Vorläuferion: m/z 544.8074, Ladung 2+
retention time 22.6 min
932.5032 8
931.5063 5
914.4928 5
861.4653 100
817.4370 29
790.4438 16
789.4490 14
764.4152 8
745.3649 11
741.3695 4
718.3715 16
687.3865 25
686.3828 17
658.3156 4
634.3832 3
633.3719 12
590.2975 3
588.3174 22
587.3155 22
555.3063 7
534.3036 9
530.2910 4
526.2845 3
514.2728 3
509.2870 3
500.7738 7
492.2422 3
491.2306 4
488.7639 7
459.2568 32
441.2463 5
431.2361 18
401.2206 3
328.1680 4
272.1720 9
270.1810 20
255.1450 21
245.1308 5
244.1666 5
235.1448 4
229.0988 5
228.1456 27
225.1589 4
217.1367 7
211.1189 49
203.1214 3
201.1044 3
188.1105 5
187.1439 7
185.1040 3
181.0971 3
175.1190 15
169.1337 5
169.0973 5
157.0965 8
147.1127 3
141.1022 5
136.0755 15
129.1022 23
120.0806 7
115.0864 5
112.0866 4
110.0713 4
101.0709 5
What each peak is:
  175.1190 y1
  272.1720 y2
  534.3036 y4
  633.3719 y5
  764.4152 y6
  861.4653 y7
  431.2361 y7(2+)
  509.2870 y8(2+)
  228.1456 b2
  555.3063 b5
  718.3715 b6
  817.4370 b7
  914.4928 b8
  255.1450 y2-NH3
  500.7738 y8-NH3(2+)
  211.1189 b2-NH3
  789.4490 a7
  201.1044 internal-PM-CO
  229.0988 internal-PM
  328.1680 internal-PMV
  459.2568 internal-VYVP
  491.2306 internal-PMVY
  590.2975 internal-PMVYV
  112.0866 Imm-R-NH3
  136.0755 Imm-Y
ID: ARPMVYVPR
P(correct): 99%
Modified residues: none; Elemental formula: C49H81N15O11S; Matched intensity: 58%; Protein: Uncharacterized protein (Amuc_1455, B2UL04); Residues: 257-265; Precursor neutral mass: 1087.600 Da; Termini: one end was not made by the enzyme

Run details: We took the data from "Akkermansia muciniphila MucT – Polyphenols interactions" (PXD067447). Sampled organism(s): Akkermansia muciniphila ATCC BAA-835. Proteolytic enzyme: trypsin. The instrument in this experiment was Orbitrap Exploris 480; ions were fragmented by HCD.